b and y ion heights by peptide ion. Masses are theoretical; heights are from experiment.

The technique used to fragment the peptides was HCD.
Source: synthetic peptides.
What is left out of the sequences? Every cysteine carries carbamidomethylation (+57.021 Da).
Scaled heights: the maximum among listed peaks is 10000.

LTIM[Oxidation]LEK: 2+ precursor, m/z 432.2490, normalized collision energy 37
```text
> 750.407 [4458] "y6"
> 649.359 [4819] "y5"
> 536.275 [8794] "y4"
> 475.258 [1566] "b4"
> 389.239 [10000] "y3"
> 328.223 [241] "b3"
> 325.183 [241] "y5^2"
> 276.155 [7593] "y2"
> 215.139 [8315] "b2"
> 147.113 [6387] "y1"
```

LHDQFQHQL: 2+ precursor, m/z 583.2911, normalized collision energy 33
```text
> 1052.491 [300] "y8"
> 915.432 [4700] "y7"
> 906.422 [1300] "b7"
> 800.405 [600] "y6"
> 769.363 [2900] "b6"
> 672.346 [800] "y5"
> 641.304 [1400] "b5"
> 526.749 [5801] "y8^2"
> 525.278 [500] "y4"
> 517.744 [1899] "b8^2"
> 494.236 [1000] "b4"
> 453.714 [1500] "b7^2"
> 397.219 [3701] "y3"
> 366.177 [2000] "b3"
> 260.160 [1500] "y2"
> 251.150 [10000] "b2"
> 132.102 [200] "y1"
```

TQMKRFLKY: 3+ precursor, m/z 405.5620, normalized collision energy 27
```text
> 905.503 [600] "b7"
> 854.525 [500] "y6"
> 726.430 [300] "y5"
> 557.315 [2500] "y8^2"
> 517.302 [3000] "b8^2"
> 493.286 [10000] "y7^2"
> 453.255 [400] "b7^2"
> 427.766 [1700] "y6^2"
> 363.719 [300] "y5^2"
> 310.176 [1600] "y2"
> 230.114 [3201] "b2"
> 182.081 [4500] "y1"
```

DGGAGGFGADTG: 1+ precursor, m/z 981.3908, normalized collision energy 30
```text
> 809.342 [2610] "y10"
> 805.311 [2319] "b10"
> 690.284 [4783] "b9"
> 681.284 [4639] "y8"
> 624.262 [2754] "y7"
> 619.247 [6230] "b8"
> 567.241 [6958] "y6"
> 562.226 [8262] "b7"
> 420.173 [3044] "y5"
> 415.157 [10000] "b6"
> 358.136 [3623] "b5"
> 301.114 [7100] "b4"
> 292.114 [2610] "y3"
> 230.077 [8262] "b3"
> 177.087 [2463] "y2"
```

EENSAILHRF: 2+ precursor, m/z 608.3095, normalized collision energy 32
```text
> 1086.569 [300] "y9"
> 957.526 [4099] "y8"
> 894.432 [100] "b8"
> 843.484 [3501] "y7"
> 756.452 [4600] "y6"
> 685.414 [7100] "y5"
> 644.289 [300] "b6"
> 572.330 [10000] "y4"
> 543.788 [500] "y9^2"
> 531.205 [800] "b5"
> 525.770 [900] "b9^2"
> 479.267 [1200] "y8^2"
> 460.167 [400] "b4"
> 459.246 [5698] "y3"
> 422.245 [700] "y7^2"
> 378.729 [400] "y6^2"
> 373.135 [700] "b3"
> 343.211 [300] "y5^2"
> 322.187 [2700] "y2"
> 259.092 [1801] "b2"
```